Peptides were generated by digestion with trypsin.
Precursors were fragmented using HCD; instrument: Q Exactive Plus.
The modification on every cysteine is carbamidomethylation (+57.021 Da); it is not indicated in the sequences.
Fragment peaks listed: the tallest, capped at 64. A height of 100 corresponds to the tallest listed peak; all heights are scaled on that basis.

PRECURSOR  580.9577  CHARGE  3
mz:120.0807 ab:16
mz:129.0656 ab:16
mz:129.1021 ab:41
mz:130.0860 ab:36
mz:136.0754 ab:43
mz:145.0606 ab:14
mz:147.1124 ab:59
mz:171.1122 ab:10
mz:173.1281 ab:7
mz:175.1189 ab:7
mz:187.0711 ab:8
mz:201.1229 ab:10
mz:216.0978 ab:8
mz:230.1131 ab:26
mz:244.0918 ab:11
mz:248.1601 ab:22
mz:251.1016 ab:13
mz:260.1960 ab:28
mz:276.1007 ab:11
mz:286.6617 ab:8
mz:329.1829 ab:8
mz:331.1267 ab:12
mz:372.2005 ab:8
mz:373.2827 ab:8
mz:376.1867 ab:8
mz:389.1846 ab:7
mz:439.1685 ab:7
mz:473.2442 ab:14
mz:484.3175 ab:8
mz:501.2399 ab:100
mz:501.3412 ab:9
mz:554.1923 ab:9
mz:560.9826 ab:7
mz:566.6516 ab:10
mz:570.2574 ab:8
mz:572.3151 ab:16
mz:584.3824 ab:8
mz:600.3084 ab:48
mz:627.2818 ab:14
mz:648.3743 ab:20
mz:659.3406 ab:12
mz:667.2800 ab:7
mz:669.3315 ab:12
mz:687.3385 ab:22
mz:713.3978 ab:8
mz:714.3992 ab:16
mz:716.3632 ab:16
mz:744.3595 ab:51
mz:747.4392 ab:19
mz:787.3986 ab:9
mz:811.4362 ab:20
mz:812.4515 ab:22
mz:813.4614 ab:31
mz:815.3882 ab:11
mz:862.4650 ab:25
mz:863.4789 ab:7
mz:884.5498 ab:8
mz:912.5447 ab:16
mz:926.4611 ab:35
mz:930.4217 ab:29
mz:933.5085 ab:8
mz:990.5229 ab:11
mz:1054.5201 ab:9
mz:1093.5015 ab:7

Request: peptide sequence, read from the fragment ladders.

Since the precursor at m/z 580.9577 has charge 3+, its neutral mass is 1739.851 Da.

Reading from the C-terminal end, the y series starts at water plus a proton (19.018):
y1 147.1124: +128.0946 = K
y2 260.1960: +113.0836 = L/I
y3 373.2827: +113.0867 = L/I
y4 501.3412: +128.0585 = Q
y5 648.3743: +147.0331 = M(+15.99)
y6 811.4362: +163.0619 = Y
y7 926.4611: +115.0249 = D
y(n) 1054.5201: +128.0590 = perhaps Q, or A + G (order unknown)
Gap between the last y ion and the whole peptide (MH+): 686.34 = a stretch of undetermined residues

From the N-terminus, the b series, with one proton (1.007) as its origin:
b(n) 372.2005: +371.1932 = a stretch of undetermined residues
b(n) 501.2399: +129.0394 = E
b(n) 600.3084: +99.0685 = V
b(n) 687.3385: +87.0301 = S
b(n) 744.3595: +57.0210 = G
b(n) 815.3882: +71.0287 = A
b(n) 930.4217: +115.0335 = D
b(n) 1093.5015: +163.0798 = Y

These singly charged ions give only part of the sequence: <371.1932>EVSGADYM(+15.99)QLLK. L is written for L/I.

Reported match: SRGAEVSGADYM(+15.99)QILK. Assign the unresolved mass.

SRGA accounts for the 371.1932 gap (calc. 371.192).
Whole peptide: calculated 1739.851 Da, measured 1739.851.

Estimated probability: 0.99
Marked peaks: 501.2399 is b5; 147.1124 is y1; 744.3595 is b8; 600.3084 is b6; 136.0754 is imm. Y; 129.1021 is y1-H2O; 130.0860 is y1-NH3; 926.4611 is y7; 930.4217 is b10; 260.1960 is y2; 862.4650 is y7-CH4SO; 687.3385 is b7; 648.3743 is y5; 811.4362 is y6; 747.4392 is y6-CH4SO; 129.0656 is int GA; 572.3151 is a6; 716.3632 is a8; 145.0606 is int SG; 473.2442 is a5; 669.3315 is b7-H2O; 659.3406 is a7; 331.1267 is int SGAD; 244.0918 is int GAD; 990.5229 is y9-CH4SO; 815.3882 is b9; 276.1007 is int M(+15.99)Q; 787.3986 is a9; 554.1923 is int DYM(+15.99)Q; 501.3412 is y4; 1054.5201 is y9; 216.0978 is int SGA; 372.2005 is b4; 484.3175 is y4-NH3; 187.0711 is int AD; 373.2827 is y3; 1093.5015 is b11; 389.1846 is int M(+15.99)QI